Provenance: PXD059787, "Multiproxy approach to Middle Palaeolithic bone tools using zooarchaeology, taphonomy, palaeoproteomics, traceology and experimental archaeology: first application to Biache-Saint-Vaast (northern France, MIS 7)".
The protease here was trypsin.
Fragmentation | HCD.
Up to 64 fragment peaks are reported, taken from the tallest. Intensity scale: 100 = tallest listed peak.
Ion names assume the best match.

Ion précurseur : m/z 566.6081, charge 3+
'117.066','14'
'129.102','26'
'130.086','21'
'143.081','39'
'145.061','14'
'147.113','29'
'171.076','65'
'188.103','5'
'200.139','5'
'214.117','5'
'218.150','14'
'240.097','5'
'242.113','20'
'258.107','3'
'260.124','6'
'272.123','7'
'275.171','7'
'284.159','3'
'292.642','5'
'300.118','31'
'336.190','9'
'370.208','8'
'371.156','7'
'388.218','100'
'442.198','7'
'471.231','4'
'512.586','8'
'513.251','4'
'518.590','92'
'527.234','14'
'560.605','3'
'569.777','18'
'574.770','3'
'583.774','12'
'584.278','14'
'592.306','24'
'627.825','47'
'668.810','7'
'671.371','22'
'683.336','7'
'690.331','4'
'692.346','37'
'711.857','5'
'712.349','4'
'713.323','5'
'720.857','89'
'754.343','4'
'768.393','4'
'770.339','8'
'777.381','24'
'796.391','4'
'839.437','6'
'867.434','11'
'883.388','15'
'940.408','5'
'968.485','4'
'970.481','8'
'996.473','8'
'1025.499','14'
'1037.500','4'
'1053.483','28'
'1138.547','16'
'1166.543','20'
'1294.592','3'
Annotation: y1 = 147.11; y2 = 218.15; y3 = 275.17; y4 = 388.22; y7 = 671.37; y7++ = 336.19; y10 = 970.48; y12++ = 592.31; y13++ = 627.83; y14++ = 692.35; y15++ = 720.86; y16++ = 777.38; y16+++ = 518.59; b2 = 145.06; b3 = 258.11; y1-H2O = 129.10; y1-NH3 = 130.09; y2-H2O = 200.14; y4-H2O = 370.21; y14-H2O++ = 683.34; y15-H2O++ = 711.86; y15-NH3++ = 712.35; b3-H2O = 240.10; a2 = 117.07; p-H2O+++ = 560.61; int P[Oxidation]G-CO = 143.08; int P[Oxidation]G = 171.08; int P[Oxidation]GA = 242.11; int P[Oxidation]GL = 284.16; int P[Oxidation]GE = 300.12; int P[Oxidation]GEA = 371.16; int P[Oxidation]GEAGR = 584.28
Top candidate: GSP[Oxidation]GEAGRP[Oxidation]GEP[Oxidation]GLP[Oxidation]GAK
Conf.: moderate